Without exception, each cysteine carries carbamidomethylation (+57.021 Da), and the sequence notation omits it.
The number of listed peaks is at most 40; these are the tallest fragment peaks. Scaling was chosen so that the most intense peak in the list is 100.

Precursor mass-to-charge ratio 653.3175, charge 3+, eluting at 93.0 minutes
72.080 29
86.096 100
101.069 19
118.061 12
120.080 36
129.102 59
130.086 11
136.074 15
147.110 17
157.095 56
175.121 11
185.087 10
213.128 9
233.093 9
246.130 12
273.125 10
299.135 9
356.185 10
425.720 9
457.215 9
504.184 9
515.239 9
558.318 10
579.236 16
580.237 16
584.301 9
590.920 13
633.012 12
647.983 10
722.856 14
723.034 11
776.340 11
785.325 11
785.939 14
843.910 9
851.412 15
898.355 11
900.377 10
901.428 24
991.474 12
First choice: no confident match

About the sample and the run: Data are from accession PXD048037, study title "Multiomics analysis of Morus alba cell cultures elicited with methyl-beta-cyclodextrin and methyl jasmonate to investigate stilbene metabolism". Sample species: Morus alba. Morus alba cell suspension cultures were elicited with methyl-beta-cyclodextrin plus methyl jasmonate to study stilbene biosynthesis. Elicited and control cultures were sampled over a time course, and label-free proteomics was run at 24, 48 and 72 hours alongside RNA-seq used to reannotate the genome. The sample was digested using trypsin. Instrument: 6550 iFunnel Q-TOF LC/MS (fragmentation by CID).